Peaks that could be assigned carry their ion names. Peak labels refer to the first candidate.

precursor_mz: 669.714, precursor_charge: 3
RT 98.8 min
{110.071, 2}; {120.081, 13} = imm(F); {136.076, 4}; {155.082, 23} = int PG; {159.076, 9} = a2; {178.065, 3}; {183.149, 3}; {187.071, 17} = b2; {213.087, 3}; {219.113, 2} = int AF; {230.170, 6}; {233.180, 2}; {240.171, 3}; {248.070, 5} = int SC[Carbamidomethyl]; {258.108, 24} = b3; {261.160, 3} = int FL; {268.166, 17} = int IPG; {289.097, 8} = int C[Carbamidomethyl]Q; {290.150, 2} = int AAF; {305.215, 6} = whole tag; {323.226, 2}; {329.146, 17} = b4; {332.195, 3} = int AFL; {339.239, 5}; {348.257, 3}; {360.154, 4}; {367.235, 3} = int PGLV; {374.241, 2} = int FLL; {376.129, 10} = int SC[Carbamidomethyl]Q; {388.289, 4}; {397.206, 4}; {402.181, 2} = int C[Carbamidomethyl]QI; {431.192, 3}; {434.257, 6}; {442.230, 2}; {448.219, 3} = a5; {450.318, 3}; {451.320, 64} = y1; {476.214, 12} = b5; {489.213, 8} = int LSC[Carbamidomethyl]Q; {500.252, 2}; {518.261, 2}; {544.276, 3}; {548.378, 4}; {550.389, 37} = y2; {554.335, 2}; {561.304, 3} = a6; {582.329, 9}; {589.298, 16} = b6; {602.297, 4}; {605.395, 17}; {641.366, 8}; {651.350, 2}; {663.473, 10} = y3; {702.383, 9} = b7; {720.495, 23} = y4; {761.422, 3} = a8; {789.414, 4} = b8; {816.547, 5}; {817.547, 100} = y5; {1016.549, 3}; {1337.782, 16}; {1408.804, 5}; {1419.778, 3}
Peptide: DAAAFLLSC[Carbamidomethyl]QIPGLVK[TMTpro]
Confidence: very high
Could also be: none
Theoretical neutral mass: 2006.1195 Da | Precursor neutral mass: 2006.120 Da | Residues the ladder does not order: D1-A2, C9-I11

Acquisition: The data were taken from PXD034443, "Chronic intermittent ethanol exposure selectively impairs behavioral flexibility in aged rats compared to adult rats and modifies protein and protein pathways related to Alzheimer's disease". Material from Rattus norvegicus was analysed. The protein sample was treated with trypsin for digestion. Tandem mass spectra were obtained on Q Exactive HF.